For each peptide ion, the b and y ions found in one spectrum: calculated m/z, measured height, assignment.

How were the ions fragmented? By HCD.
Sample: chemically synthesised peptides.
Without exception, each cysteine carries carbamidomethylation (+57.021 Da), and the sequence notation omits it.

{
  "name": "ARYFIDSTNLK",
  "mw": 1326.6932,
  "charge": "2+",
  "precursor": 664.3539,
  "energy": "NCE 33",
  "ions": [[147.113, 0.44, "y1"], [228.146, 0.08, "b2"], [260.197, 0.30, "y2"], [374.240, 0.11, "y3"], [383.698, 0.05, "b6++"], [391.209, 0.03, "b3"], [427.214, 0.02, "b7++"], [475.287, 0.05, "y4"], [538.277, 0.15, "b4"], [562.320, 0.23, "y5"], [591.301, 0.03, "b10++"], [651.361, 0.23, "b5"], [677.346, 0.08, "y6"], [766.388, 0.87, "b6"], [790.430, 0.07, "y7"], [853.420, 0.20, "b7"], [954.468, 0.33, "b8"], [1068.511, 1.00, "b9"], [1100.562, 0.07, "y9"], [1181.595, 0.16, "b10"]]
}

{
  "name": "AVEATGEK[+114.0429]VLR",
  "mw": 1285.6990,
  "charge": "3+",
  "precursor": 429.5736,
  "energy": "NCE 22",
  "ions": [[171.113, 0.32, "b2"], [175.119, 0.09, "y1"], [288.203, 0.10, "y2"], [300.155, 0.04, "b3"], [315.208, 0.05, "y4++"], [371.193, 0.01, "b4"], [387.271, 0.11, "y3"], [408.240, 0.11, "y6++"], [458.764, 0.26, "y7++"], [472.240, 0.01, "b5"], [494.283, 0.23, "y8++"], [558.804, 1.00, "y9++"], [608.338, 0.15, "y10++"], [629.409, 0.09, "y4"], [758.452, 0.03, "y5"], [815.473, 0.10, "y6"], [916.521, 0.08, "y7"]]
}

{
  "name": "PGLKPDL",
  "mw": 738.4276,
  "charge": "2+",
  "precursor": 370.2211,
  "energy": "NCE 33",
  "ions": [[132.102, 0.12, "y1"], [155.081, 0.36, "b2"], [247.129, 0.10, "y2"], [247.160, 0.03, "b5++"], [268.166, 0.20, "b3"], [304.674, 0.11, "b6++"], [344.182, 1.00, "y3"], [396.261, 0.16, "b4"], [472.277, 0.23, "y4"], [585.361, 0.03, "y5"], [608.340, 0.05, "b6"], [642.382, 0.30, "y6"]]
}

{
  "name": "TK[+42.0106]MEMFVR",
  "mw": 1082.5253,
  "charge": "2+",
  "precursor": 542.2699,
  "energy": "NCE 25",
  "ions": [[175.119, 0.05, "y1"], [272.160, 0.48, "b2"], [274.187, 0.03, "y2"], [403.201, 0.09, "b3"], [421.256, 0.06, "y3"], [491.746, 0.13, "y7++"], [532.244, 0.04, "b4"], [552.296, 0.09, "y4"], [663.284, 0.01, "b5"], [681.339, 0.24, "y5"], [810.352, 0.01, "b6"], [812.379, 1.00, "y6"], [909.421, 0.01, "b7"], [982.485, 0.03, "y7"]]
}

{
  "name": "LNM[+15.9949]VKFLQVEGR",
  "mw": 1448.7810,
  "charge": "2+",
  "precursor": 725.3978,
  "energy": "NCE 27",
  "ions": [[175.119, 0.10, "y1"], [232.140, 0.26, "y2"], [361.183, 0.35, "y3"], [460.251, 0.26, "y4"], [538.317, 0.09, "y9++"], [588.310, 0.36, "y5"], [602.333, 0.21, "b5"], [668.856, 0.62, "y11++"], [701.394, 0.48, "y6"], [749.401, 0.14, "b6"], [848.462, 1.00, "y7"], [862.486, 0.16, "b7"], [990.544, 0.09, "b8"], [1089.613, 0.09, "b9"], [1218.655, 0.10, "b10"]]
}

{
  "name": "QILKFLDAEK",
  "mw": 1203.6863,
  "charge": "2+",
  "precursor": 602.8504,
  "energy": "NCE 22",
  "ions": [[147.113, 0.34, "y1"], [242.150, 0.55, "b2"], [276.155, 0.10, "y2"], [347.193, 0.90, "y3"], [355.234, 0.21, "b3"], [425.737, 0.06, "y7++"], [462.219, 0.18, "y4"], [482.279, 0.16, "y8++"], [529.798, 0.10, "b9++"], [538.821, 0.13, "y9++"], [575.304, 0.27, "y5"], [722.372, 0.56, "y6"], [743.481, 0.10, "b6"], [850.467, 0.39, "y7"], [858.508, 0.45, "b7"], [963.551, 1.00, "y8"], [1058.588, 0.26, "b9"], [1076.635, 0.08, "y9"]]
}

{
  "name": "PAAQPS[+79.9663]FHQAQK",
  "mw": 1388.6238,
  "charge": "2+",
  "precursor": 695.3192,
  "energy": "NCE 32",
  "ions": [[147.113, 0.12, "y1"], [169.097, 0.64, "b2"], [240.134, 0.81, "b3"], [275.171, 0.09, "y2"], [346.208, 0.20, "y3"], [368.193, 1.00, "b4"], [474.267, 0.18, "y4"], [511.726, 0.08, "y8++"], [611.326, 0.12, "y5"], [622.266, 0.04, "b11++"], [758.394, 0.10, "y6"], [1022.445, 0.27, "y8"]]
}

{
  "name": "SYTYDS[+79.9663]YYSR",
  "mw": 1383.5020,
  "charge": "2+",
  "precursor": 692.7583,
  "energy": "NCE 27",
  "ions": [[175.119, 0.14, "y1"], [251.103, 1.00, "b2"], [352.150, 0.56, "b3"], [567.711, 0.09, "y8++"], [755.276, 0.44, "y5"], [870.303, 0.74, "y6"], [1033.366, 0.69, "y7"], [1134.414, 0.91, "y8"]]
}